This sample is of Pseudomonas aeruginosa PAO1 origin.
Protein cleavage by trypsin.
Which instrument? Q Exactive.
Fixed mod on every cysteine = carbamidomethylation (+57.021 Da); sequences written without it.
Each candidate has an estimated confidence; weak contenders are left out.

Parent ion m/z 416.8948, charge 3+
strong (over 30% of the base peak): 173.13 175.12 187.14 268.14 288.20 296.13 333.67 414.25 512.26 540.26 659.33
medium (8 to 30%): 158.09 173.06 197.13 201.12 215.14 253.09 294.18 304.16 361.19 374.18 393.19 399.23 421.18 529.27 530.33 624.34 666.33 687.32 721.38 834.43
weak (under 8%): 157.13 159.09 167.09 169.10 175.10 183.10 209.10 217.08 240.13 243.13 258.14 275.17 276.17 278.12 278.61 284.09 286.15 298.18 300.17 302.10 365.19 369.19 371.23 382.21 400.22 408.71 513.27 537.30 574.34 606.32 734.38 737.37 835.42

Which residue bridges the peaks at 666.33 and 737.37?
The gap amounts to 71.04; the matching residue is alanine (A) at residue mass 71.04.

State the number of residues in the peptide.
Number of residues: 12.

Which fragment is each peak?
y1 +R (175.12); y4 +PAA (414.25); y5 +D (529.27); y6 +H (666.33); y6++ (333.67); y7 +A (737.37); y7++ (369.19); y8 +P (834.43); b2 +TL (215.14); y1-NH3 (158.09); y8-H2O++ (408.71); b2-H2O (197.13); b3-H2O (298.18); a2 (187.14); PAA internal (240.13); PAHD internal (421.18)

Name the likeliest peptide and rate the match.
* TLTVPAHDPAAR (0.99)

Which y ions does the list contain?
y1, y4, y5, y6, y7 and y8.

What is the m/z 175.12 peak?
The ion observed at m/z 175.12 is y1. It represents the last residue (R), charge 1+.

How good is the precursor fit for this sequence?
Against the calculated m/z of 416.8947, the error is +0.3 ppm.